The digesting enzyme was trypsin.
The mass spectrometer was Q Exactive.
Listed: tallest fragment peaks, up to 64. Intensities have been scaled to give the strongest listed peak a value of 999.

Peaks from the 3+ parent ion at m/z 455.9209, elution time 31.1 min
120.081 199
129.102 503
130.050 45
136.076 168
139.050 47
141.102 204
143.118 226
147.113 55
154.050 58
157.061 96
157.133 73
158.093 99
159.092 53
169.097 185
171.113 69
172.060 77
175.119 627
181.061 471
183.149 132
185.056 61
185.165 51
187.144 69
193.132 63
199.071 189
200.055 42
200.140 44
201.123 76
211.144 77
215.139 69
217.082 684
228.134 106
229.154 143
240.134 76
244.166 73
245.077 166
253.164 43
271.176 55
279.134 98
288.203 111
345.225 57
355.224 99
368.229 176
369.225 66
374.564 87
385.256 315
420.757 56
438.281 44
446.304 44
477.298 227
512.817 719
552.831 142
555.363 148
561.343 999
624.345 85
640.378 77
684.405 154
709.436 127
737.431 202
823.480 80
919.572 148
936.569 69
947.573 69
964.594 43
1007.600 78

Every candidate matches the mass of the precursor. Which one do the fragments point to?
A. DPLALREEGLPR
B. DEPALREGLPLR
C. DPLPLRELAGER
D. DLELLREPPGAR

Result: B, DEPALREGLPLR. Per candidate, the matched b and y ions number 3 for A, 11 for B, 1 for C and 1 for D.

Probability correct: 0.99
Ion assignments:
m/z 141.10: int(PA-CO)
m/z 143.12: int(GL-CO)
m/z 158.09: y1-NH3
m/z 169.10: int(PA)
m/z 171.11: int(GL)
m/z 175.12: y1
m/z 183.15: int(LP-CO)
m/z 193.13: y3++
m/z 211.14: int(LP)
m/z 217.08: a2
m/z 245.08: b2
m/z 271.18: y2-NH3
m/z 288.20: y2
m/z 368.23: y3-NH3
m/z 374.56: y10+++
m/z 385.26: y3
m/z 420.76: y7++
m/z 438.28: int(PALR)
m/z 477.30: y8++
m/z 512.82: y9++
m/z 552.83: y10-NH3++
m/z 555.36: y5
m/z 561.34: y10++
m/z 624.35: int(PALREG)
m/z 684.41: y6
m/z 823.48: y7-NH3
m/z 936.57: y8-NH3
m/z 1007.60: y9-NH3